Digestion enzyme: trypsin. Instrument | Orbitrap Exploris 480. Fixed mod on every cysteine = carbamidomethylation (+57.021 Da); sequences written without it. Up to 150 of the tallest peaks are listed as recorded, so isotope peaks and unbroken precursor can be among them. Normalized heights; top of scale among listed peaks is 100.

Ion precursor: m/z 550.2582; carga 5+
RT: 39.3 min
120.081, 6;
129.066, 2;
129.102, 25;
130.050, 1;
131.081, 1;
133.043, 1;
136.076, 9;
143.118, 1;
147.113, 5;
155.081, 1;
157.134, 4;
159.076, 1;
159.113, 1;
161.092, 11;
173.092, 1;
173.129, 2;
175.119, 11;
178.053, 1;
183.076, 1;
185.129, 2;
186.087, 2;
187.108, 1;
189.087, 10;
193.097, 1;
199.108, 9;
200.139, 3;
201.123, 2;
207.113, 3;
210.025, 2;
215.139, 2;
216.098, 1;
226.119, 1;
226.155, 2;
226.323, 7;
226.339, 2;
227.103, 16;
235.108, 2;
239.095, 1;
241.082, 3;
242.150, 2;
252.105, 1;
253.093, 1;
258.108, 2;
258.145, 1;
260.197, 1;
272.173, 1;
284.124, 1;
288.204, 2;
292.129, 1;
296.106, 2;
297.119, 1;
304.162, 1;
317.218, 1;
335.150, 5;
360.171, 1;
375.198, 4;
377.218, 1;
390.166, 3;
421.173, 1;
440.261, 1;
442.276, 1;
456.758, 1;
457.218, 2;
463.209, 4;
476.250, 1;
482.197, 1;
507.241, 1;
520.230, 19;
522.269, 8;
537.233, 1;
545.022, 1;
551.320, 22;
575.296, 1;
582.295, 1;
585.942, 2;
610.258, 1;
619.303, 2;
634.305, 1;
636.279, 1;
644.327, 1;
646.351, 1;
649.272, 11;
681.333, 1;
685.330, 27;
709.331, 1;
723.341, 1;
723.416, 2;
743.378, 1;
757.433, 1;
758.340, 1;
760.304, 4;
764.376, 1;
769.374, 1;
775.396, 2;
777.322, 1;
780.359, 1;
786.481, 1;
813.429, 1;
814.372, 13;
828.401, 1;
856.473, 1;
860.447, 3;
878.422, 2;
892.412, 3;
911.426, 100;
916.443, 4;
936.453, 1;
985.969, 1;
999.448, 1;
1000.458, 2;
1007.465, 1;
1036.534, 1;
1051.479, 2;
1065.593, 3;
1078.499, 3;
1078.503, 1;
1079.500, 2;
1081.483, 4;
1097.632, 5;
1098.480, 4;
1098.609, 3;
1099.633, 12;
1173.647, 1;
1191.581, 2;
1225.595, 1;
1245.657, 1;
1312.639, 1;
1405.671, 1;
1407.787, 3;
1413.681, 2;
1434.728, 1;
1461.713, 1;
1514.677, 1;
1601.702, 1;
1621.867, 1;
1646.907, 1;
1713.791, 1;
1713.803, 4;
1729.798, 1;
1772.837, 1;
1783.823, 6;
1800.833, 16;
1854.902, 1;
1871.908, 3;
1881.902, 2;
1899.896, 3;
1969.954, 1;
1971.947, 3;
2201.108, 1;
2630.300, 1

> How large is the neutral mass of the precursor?
Take the m/z, subtract 1.00728, multiply what remains by 5, and you get 2746.255 Da.

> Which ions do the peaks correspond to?
- 120.081: imm(F)
- 133.043: imm(C(cam))
- 175.119: y1
- 200.139: b2
- 252.105: y4-NH3^2+
- 258.145: int SVA
- 335.150: y2
- 360.171: b3
- 463.209: y3
- 507.241: b4
- 520.230: y4
- 636.279: b5
- 649.272: y5
- 760.304: y6-NH3
- 764.376: b6
- 878.422: b7
- 892.412: b16-NH3^2+
- 985.969: b18^2+
- 1007.465: b8
- 1078.499: b9
- 1079.500: b9 iso1
- 1191.581: b10
- 1461.713: b13
- 1713.803: b15
- 1772.837: a16
- 1800.833: b16
- 1871.908: a17
- 1881.902: b17-H2O
- 1899.896: b17

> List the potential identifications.
AKCFEKNEAIQAAHDSVAQEGQCR
Confidence: confident

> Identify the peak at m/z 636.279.
For m/z 636.279, the assignment is b5: the first 5 residues (AKCFE), charge 1+.

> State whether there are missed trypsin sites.
2 missed: after K2 and K6.

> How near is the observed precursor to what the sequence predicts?
Calculation gives m/z 550.2583, hence an error of -0.2 ppm.